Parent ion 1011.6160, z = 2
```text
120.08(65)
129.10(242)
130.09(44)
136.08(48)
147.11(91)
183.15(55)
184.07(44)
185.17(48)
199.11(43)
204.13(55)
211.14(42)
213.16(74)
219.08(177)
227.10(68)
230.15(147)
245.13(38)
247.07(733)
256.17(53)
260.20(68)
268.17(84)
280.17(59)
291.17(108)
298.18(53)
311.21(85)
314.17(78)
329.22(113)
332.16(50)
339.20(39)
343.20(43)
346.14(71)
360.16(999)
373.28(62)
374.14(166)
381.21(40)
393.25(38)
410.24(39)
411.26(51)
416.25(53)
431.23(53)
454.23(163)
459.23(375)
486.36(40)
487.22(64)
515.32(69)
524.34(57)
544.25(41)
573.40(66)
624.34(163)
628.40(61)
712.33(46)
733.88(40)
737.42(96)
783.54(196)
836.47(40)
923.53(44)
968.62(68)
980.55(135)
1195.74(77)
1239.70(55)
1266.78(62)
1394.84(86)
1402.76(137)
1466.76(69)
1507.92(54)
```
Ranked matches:
1) TKVSVLGAAGGIGQPLSLLLK (99%)
Mods: none
Molecular formula: C92H164N24O26
Share of listed intensity explained: 30%
Cleavages seen: 14 of 20
Neutral mass: 2021.217 Da
Ions assigned:
mz,ion
147.11,y1
260.20,y2
373.28,y3
486.36,y4
573.40,y5
783.54,y7
968.62,y9
1195.74,y12
1266.78,y13
1394.84,y15
1507.92,y16
230.15,b2
329.22,b3
416.25,b4
515.32,b5
628.40,b6
1239.70,b14
129.10,y1-H2O
130.09,y1-NH3
311.21,b3-H2O
923.53,b11-H2O
280.17,int. PLS-H2O
298.18,int. PLS
339.20,int. QPL
411.26,int. PLSL
524.34,int. PLSLL

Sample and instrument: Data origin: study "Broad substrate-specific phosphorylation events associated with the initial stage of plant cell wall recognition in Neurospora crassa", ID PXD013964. Organism of origin: Neurospora crassa. Recorded for this sample: strain: FGSC 2489; genotype: wild type; medium: Vogel's salts, pre-grown on 2% sucrose; treatment: D-xylose; dose: 2 mM; time: 2 minute. Proteins were subjected to digestion with trypsin. The instrument used was Q Exactive.